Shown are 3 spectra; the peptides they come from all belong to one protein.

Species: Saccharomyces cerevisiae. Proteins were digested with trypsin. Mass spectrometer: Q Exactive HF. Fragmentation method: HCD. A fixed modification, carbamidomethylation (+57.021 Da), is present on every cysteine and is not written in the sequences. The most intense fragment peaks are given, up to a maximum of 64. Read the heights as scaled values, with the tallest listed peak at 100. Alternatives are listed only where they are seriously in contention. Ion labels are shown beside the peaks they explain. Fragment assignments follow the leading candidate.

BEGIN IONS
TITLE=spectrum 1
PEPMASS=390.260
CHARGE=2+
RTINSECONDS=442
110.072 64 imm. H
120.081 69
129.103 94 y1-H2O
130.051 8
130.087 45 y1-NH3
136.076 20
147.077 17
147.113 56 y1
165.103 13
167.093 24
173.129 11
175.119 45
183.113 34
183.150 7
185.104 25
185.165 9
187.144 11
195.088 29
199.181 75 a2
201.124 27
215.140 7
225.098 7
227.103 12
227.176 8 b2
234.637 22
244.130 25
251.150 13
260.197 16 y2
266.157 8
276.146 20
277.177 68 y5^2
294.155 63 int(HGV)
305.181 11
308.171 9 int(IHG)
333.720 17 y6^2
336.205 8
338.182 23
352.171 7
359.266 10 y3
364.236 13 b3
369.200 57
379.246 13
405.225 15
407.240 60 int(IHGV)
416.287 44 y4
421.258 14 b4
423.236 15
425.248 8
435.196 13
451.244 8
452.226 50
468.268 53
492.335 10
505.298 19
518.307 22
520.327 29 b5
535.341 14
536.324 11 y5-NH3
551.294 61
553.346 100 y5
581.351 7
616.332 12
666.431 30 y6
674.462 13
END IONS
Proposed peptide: IIHGVLK
Conf.: almost certain, 99%
Competing matches: none

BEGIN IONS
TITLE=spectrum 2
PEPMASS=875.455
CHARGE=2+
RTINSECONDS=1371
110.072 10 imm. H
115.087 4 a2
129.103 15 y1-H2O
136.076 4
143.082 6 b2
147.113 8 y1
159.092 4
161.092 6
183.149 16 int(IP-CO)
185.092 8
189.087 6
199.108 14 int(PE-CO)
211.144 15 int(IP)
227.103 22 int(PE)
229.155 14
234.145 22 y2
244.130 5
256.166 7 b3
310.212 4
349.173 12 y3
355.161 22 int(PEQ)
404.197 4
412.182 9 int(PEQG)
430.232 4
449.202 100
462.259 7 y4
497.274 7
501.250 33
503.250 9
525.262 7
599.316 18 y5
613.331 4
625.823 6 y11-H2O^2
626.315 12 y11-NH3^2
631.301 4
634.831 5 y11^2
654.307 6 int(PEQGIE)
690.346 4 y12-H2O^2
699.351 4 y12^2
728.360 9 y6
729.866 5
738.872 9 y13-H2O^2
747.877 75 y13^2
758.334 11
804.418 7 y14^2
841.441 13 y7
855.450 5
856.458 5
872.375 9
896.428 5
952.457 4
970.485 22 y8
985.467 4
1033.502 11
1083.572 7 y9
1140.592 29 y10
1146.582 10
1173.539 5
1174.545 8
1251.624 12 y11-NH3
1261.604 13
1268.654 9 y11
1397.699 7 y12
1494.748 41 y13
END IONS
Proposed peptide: AAIPEQGIELEHIDSK
Conf.: almost certain, 99%
Competing matches: none

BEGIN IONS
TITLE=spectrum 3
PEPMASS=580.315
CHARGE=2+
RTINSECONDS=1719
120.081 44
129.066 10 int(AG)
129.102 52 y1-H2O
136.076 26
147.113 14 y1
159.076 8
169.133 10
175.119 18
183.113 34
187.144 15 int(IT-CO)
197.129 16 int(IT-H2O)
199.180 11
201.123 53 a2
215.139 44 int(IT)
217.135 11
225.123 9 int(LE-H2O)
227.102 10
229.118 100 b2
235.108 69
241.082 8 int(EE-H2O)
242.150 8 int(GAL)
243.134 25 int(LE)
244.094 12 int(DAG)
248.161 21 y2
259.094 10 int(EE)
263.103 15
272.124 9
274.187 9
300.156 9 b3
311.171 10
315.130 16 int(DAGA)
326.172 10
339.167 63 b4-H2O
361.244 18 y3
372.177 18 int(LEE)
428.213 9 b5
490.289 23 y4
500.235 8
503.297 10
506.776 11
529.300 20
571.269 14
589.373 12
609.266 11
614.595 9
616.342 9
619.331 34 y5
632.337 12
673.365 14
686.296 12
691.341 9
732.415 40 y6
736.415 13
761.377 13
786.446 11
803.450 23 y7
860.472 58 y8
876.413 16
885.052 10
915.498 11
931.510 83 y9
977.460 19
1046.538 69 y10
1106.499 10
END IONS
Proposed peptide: IDAGALEEITK
Conf.: almost certain, 99%
Competing matches: none

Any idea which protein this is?
Fatty acid synthase subunit alpha (FAS2, P19097).